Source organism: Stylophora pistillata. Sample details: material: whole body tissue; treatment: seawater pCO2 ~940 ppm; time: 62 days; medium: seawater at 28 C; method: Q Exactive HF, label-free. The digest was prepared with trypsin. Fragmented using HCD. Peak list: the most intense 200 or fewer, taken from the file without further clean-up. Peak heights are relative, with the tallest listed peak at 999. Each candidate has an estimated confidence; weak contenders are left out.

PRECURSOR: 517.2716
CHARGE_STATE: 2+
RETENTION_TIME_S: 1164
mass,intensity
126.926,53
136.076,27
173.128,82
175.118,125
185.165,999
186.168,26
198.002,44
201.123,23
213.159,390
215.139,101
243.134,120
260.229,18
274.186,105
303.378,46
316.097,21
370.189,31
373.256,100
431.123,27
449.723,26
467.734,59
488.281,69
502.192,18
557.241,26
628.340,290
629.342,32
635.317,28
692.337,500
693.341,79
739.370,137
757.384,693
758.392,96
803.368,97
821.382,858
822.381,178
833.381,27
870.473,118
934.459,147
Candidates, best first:
1. VLEGM(ox)DVVR, probability 0.65
2. VIEGM(ox)DVVR, probability 0.30
Mass alone cannot separate the I and L versions.
Assigned peaks for the leading candidate:
y1	175.118
a2	185.165
a2 isotope	186.168
b2	213.159
int. LE-CO	215.139
int. LE	243.134
y2	274.186
y3	373.256
y8 2+	467.734
y4	488.281
y6-CH4SO	628.340
y6-CH4SO isotope	629.342
y5	635.317
y6	692.337
y6 isotope	693.341
y7-CH4SO	757.384
y7-CH4SO isotope	758.392
y7-H2O	803.368
y7	821.382
y7 isotope	822.381
y8	934.459